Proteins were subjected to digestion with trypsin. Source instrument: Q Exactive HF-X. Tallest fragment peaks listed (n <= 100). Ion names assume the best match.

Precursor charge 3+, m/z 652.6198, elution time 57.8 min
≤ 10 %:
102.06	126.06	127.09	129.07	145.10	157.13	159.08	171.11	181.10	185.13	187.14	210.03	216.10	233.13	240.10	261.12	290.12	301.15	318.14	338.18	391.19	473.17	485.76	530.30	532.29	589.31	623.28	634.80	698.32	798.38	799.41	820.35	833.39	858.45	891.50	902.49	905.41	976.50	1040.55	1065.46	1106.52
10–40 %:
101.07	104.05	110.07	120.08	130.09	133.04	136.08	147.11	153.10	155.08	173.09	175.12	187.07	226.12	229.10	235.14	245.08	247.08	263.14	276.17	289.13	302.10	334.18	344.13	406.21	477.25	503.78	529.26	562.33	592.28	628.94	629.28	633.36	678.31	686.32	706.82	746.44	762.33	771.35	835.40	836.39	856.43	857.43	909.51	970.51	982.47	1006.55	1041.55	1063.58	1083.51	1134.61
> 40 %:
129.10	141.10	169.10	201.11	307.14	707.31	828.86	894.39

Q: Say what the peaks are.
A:
Q immonium	101.07
E immonium	102.06
M immonium	104.05
F immonium	120.08
y1-H2O	129.10
y1-NH3	130.09
C(cam) immonium	133.04
a2	141.10
y1	147.11
b2	169.10
y2-H2O	289.13
y2-NH3	290.12
int DEG	302.10
y2	307.14
int PMD	344.13
y3	406.21
int PMDE	473.17
y4	477.25
y5	592.28
y17 3+	628.94
y17 3+ 13C	629.28
y11 2+	634.80
y12 2+	678.31
y13-NH3 2+	698.32
y13 2+	706.82
y14-H2O 2+	762.33
y14 2+	771.35
y15-NH3 2+	820.35
y15 2+	828.86
y7	835.40
y16 2+	894.39
y8	982.47
y9	1083.51

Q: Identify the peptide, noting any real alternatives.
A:
1. APMDEGSGQTFKDDAVC[Carbamidomethyl]K | very high